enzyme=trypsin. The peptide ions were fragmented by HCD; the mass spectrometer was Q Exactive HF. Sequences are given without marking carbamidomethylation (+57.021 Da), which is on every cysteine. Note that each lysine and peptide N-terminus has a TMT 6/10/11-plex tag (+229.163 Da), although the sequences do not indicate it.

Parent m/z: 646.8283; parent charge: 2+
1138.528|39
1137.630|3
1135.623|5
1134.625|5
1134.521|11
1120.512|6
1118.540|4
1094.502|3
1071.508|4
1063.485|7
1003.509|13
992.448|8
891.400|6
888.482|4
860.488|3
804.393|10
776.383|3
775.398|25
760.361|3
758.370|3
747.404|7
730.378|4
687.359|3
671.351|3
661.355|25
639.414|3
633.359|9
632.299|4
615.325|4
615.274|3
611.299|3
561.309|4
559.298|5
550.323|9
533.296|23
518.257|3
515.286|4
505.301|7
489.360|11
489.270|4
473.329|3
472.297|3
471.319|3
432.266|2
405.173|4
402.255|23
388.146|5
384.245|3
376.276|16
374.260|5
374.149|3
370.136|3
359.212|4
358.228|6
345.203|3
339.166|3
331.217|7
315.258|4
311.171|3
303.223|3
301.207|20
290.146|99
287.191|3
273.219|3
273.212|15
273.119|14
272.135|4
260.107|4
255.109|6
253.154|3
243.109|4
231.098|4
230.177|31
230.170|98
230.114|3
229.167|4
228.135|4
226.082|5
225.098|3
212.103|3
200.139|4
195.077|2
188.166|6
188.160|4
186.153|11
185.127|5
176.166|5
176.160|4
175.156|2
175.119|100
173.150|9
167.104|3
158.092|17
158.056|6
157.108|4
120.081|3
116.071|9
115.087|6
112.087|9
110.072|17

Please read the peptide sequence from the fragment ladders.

The precursor at m/z 646.8283 with charge 2+ has a neutral mass of 1291.642 Da.

y series, reading in from the C-terminus, initial value water plus a proton (19.018):
y1 175.119: +156.101 = R
y2 290.146: +115.027 = D
y3 405.173: +115.027 = maybe D
y4 518.257: +113.084 = L/I
y5 632.299: +114.042 = N
y6 760.361: +128.062 = Q
y7 891.400: +131.039 = M
y8 992.448: +101.048 = T
Last y -> MH+ (whole peptide): 300.20 = A with the terminal +229.16

b ladder, read from the N-terminal end, beginning with a proton (1.007):
b1 301.207: +300.200 = A with the terminal +229.16
b2 402.255: +101.048 = T
b3 533.296: +131.041 = M
b4 661.355: +128.059 = Q
b5 775.398: +114.043 = N
b6 888.482: +113.084 = L/I
b7 1003.509: +115.027 = maybe D
b8 1118.540: +115.031 = D
How far from the last b ion to MH+ minus water? 156.10 = R

So far the sequence reads ATMQNL[115.027 Da]DR, with masses in place of the unread parts. Leu and Ile weigh the same, so both are written L.

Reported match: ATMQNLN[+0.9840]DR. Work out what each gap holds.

Gap 115.027 -> N[+0.9840] (115.027)
Calculated mass 1291.639 Da; observed 1291.642 Da.

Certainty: 99%
Labelled peaks: 175.119: y1; 290.146: y2; 405.173: y3; 518.257: y4; 632.299: y5; 760.361: y6; 891.400: y7; 992.448: y8; 301.207: b1; 402.255: b2; 533.296: b3; 661.355: b4; 775.398: b5; 888.482: b6; 1003.509: b7; 1118.540: b8; 157.108: y1-H2O; 158.092: y1-NH3; 272.135: y2-H2O; 273.119: y2-NH3; 388.146: y3-NH3; 615.274: y5-NH3; 384.245: b2-H2O; 515.286: b3-H2O; 758.370: b5-NH3; 273.212: a1; 374.260: a2; 505.301: a3; 633.359: a4; 747.404: a5; 860.488: a6; 200.139: internal NL-CO; 228.135: internal NL; 243.109: internal QN; 260.107: internal MQ; 374.149: internal MQN; 112.087: imm(R-NH3); 230.170: tag ion